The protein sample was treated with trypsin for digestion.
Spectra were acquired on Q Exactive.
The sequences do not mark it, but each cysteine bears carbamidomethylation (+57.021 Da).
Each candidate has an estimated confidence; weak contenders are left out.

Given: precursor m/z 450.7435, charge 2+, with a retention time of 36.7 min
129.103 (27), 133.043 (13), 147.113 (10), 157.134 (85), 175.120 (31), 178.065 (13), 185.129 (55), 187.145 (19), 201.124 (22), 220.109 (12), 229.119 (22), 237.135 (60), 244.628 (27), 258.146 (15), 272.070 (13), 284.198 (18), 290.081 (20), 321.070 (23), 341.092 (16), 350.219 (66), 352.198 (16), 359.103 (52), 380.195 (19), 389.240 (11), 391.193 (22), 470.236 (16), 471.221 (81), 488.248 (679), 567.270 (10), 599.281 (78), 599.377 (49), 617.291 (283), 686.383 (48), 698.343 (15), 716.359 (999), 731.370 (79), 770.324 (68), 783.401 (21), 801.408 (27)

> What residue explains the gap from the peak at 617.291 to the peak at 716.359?
A residue mass of 99.068, that of valine (V), matches the observed gap of 99.068.

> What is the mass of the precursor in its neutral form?
899.472 Da, which is the difference m/z − 1.00728 multiplied by 2.

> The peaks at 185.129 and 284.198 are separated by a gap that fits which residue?
Subtraction gives 99.069, which matches the residue mass of valine (V) (99.068).

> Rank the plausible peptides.
AIVEPSER
Conf.: 0.99

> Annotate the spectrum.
{"a2": 157.134, "y1": 175.120, "b2": 185.129, "internal VE-CO": 201.124, "internal VE": 229.119, "y4++": 244.628, "b3": 284.198, "y3": 391.193, "y4-H2O": 470.236, "y4-NH3": 471.221, "y4": 488.248, "y5-H2O": 599.281, "y5": 617.291, "y6-H2O": 698.343, "y6": 716.359}